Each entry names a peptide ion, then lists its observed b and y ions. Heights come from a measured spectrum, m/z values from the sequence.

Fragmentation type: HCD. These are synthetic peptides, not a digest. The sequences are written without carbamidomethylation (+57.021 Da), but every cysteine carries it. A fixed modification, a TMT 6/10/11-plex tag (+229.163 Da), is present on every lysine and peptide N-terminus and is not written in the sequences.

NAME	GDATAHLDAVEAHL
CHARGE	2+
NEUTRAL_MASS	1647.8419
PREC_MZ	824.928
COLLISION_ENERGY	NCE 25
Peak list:
1380.70[38%] = b12, 1309.66[14%] = b11, 1247.64[7%] = y12, 1180.62[18%] = b10, 1010.51[22%] = b8
782.40[19%] = b6, 759.38[92%] = b13++, 690.85[100%] = b12++, 655.33[44%] = b11++, 645.34[8%] = b5
639.35[24%] = y6, 590.81[22%] = b10++, 541.28[13%] = b9++, 505.76[6%] = b8++, 469.24[15%] = y4
340.20[22%] = y3, 269.16[58%] = y2
//

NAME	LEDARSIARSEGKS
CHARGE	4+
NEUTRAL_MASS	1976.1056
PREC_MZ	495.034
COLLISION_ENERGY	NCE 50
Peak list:
1085.62[1%] = b8, 757.91[2%] = b12++, 753.42[1%] = y12++, 736.40[12%] = y5, 658.36[6%] = b4
649.37[11%] = y4, 587.32[100%] = b3, 582.33[19%] = y9++, 543.31[5%] = b8++, 538.82[11%] = y8++
520.33[29%] = y3, 507.79[5%] = b7++, 482.27[11%] = y7++, 472.30[50%] = b2, 464.27[18%] = y11+++
463.31[10%] = y2, 451.25[10%] = b6++, 446.76[2%] = y6++, 407.73[12%] = b5++, 343.25[43%] = b1
106.05[6%] = y1
//

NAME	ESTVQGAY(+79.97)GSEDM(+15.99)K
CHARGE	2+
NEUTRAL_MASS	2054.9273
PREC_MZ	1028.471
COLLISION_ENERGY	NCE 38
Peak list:
1533.63[25%] = b12, 1418.60[11%] = b11, 1282.52[11%] = y9, 1202.53[8%] = b9, 1145.51[14%] = b8
911.43[11%] = y6, 902.48[38%] = b7, 831.44[36%] = b6, 774.42[81%] = b5, 646.36[90%] = b4
638.34[11%] = y3, 547.29[100%] = b3, 523.31[49%] = y2, 446.24[46%] = b2, 376.28[72%] = y1
359.21[83%] = b1
//